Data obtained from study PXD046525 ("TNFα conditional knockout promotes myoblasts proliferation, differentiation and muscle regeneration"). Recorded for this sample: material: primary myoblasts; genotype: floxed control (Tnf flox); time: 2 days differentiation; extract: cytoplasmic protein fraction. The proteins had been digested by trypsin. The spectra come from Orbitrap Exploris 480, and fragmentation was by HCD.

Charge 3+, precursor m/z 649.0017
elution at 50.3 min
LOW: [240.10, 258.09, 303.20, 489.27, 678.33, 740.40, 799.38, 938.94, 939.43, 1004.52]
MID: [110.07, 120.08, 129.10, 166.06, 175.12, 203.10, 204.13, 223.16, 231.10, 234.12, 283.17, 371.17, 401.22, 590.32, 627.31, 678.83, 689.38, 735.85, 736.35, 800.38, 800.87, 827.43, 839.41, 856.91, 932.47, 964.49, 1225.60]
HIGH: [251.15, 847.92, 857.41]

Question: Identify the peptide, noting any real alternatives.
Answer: LHPC(cam)LVNFHSLPEPER (high)

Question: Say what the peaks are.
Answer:
175.12: y1
401.22: y3
627.31: y5
740.40: y6
827.43: y7
964.49: y8
1225.60: y10
847.92: y14^2+
251.15: b2
839.41: y14-17^2+
223.16: a2
371.17: int(PC(cam)L)
110.07: Imm-H
120.08: Imm-F

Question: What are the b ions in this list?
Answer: b2.

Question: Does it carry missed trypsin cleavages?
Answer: There are none.